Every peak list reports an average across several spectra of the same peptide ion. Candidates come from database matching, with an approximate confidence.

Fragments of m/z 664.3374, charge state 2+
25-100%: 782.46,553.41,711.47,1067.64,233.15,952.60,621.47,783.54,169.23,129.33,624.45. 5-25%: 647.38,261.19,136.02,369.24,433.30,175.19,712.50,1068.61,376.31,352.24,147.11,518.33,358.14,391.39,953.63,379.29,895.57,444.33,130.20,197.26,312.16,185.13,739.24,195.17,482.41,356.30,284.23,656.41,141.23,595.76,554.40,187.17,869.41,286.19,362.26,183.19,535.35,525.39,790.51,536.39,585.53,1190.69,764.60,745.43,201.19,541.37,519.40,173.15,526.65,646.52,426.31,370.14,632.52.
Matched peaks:
175.19 y1
233.15 a2
261.19 b2
352.24 y3-NH3
356.30 y7++
358.14 b3-H2O
369.24 y3
370.14 y3 isotope
376.31 b3
433.30 b4
518.33 a5
535.35 y5-H2O
553.41 y5
554.40 y5 isotope
624.45 y6
711.47 y7
712.50 y7 isotope
764.60 y8-H2O
782.46 y8
783.54 y8 isotope
895.57 y9
952.60 y10
953.63 y10 isotope
1067.64 y11
1068.61 y11 isotope
Best candidate: M[Oxidation]LDGLASAPSPPR (very strong, 99%)
Molecular formula: C56H94N16O19S
Calculated monoisotopic mass: 1326.6602 Da
Share of listed intensity explained: 60%
Order not fixed by the main ion series: M1-L2, P9-S10

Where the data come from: The origin of the sample is Zea mays. Tandem mass spectra were obtained by HCD. Fragments were measured at unit resolution, so match them within 0.5 m/z.